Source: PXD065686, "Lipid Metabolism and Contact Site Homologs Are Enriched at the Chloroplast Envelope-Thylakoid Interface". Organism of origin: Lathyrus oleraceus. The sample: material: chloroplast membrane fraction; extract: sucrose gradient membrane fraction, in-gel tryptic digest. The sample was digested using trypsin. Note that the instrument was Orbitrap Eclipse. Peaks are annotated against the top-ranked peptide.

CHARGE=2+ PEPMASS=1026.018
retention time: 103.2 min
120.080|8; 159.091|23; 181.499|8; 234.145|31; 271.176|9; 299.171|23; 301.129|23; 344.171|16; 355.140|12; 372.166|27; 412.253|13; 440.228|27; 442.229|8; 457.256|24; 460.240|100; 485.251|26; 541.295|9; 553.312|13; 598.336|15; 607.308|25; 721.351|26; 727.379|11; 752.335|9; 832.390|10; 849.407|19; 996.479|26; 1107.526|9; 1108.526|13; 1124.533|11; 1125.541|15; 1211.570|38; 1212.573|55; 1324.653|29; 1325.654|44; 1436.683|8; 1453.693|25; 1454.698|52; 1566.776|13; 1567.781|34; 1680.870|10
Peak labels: y2 at 234.145; y4 at 460.240; y5 at 607.308; y6 at 721.351; y7 at 849.407; y8 at 996.479; y9 at 1124.533; y10 at 1211.570; y11 at 1324.653; y12 at 1453.693; y13 at 1566.776; b3 at 301.129; b4 at 372.166; b5 at 485.251; b6 at 598.336; b7 at 727.379; y4-H2O at 442.229; y7-NH3 at 832.390; a4 at 344.171; a5 at 457.256; int(GGAL) at 299.171; imm F at 120.080; imm W at 159.091; y9 13C at 1125.541; y10 13C at 1212.573; y11 13C at 1325.654
Suggested sequence: WGGALLELSQFQNFPESK
Confidence in the match: near certain
Modified residues: none
Calculated monoisotopic mass: 2050.0160 Da
Intensity explained: 75%